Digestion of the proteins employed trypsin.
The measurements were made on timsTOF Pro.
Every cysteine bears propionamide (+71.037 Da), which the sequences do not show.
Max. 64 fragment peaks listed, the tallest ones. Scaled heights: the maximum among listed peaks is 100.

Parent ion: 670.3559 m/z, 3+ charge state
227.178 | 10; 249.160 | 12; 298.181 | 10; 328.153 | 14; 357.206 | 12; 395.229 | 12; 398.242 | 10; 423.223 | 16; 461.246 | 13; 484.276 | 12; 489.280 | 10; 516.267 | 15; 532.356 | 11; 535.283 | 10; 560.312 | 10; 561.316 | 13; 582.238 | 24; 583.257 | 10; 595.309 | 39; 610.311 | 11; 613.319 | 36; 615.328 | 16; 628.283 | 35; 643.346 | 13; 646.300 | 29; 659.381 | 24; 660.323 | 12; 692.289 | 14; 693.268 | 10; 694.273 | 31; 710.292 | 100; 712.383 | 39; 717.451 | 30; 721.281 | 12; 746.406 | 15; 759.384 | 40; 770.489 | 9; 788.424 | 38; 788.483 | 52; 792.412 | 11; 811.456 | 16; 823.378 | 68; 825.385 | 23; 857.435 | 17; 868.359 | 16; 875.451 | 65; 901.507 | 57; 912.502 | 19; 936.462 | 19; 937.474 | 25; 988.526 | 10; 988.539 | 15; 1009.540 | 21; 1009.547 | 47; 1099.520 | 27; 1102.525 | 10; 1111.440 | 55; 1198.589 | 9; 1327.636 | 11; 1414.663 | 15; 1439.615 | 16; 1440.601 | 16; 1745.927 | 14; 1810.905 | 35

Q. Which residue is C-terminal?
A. Lysine (K).

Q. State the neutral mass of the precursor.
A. 2008.046 Da, where the mass equals 3 times (m/z − 1.00728).

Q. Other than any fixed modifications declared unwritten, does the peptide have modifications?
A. Yes, it is modified: oxidation on M16.

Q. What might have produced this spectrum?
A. VVPVSLSEVYLLQCNM(+15.99)K
Estimated confidence: 0.99

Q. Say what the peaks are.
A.
582.238,y4
710.292,y5
823.378,y6
936.462,y7
1099.520,y8
1198.589,y9
1327.636,y10
1414.663,y11
857.435,y14++
1810.905,y15
811.456,b8
646.300,y5-CH4SO
693.268,y5-NH3
759.384,y6-CH4SO
484.276,int. PVSLS
613.319,int. PVSLSE

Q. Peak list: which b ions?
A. b8.

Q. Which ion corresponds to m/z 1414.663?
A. You are looking at y11 at m/z 1414.663, which corresponds to the last 11 residues (SEVYLLQCNMK), charge 1+.

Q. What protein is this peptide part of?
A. Protein TANC2 (TANC2, Q9HCD6), residues 678 to 694.